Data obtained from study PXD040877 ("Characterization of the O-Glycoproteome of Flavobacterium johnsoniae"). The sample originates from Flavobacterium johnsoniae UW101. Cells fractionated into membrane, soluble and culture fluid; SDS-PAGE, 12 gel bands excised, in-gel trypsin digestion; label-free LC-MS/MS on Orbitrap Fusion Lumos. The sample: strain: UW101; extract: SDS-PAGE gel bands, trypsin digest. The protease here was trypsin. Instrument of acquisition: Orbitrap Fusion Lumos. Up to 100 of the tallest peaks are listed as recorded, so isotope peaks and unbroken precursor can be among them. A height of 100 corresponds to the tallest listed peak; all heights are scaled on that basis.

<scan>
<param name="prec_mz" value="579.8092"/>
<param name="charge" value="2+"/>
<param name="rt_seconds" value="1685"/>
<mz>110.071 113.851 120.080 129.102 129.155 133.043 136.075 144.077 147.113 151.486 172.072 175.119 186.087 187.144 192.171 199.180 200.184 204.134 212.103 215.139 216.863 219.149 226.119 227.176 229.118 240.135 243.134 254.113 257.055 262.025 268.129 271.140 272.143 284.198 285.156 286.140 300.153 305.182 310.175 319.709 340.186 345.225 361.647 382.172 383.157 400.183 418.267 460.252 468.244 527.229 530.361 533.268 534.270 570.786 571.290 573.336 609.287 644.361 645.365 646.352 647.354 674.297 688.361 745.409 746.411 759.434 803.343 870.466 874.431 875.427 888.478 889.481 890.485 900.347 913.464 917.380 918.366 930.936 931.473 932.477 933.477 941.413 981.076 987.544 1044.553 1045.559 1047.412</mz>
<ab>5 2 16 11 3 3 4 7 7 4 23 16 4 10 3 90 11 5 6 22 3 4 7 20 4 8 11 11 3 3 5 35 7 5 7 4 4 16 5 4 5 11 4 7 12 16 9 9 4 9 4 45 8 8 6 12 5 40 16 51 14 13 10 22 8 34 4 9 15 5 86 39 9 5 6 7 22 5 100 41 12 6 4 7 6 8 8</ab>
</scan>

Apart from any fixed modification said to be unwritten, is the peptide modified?
Negative.

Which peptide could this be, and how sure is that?
- NGVEIIGATER	near certain

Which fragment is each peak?
175.12 [y1]; 533.27 [y5]; 646.35 [y6]; 759.43 [y7]; 888.48 [y8]; 987.54 [y9]; 172.07 [b2]; 271.14 [b3]; 400.18 [b4]; 870.47 [y8-H2O]; 254.11 [b3-NH3]; 382.17 [b4-H2O]; 383.16 [b4-NH3]; 144.08 [a2]; 268.13 [internal GVE-H2O]; 286.14 [internal GVE]; 272.14 [b3 isotope]; 534.27 [y5 isotope]; 647.35 [y6 isotope]; 889.48 [y8 isotope]; 890.49 [y8 2nd isotope]
Further peaks fit a co-eluting peptide: LIGETPEITGK, 2+, precursor 579.32. Ions: 147.11 [y1]; 204.13 [y2]; 227.18 [b2]; 284.20 [b3]; 305.18 [y3]; 418.27 [y4]; 644.36 [y6]; 745.41 [y7]; 931.47 [y9]; 1044.55 [y10]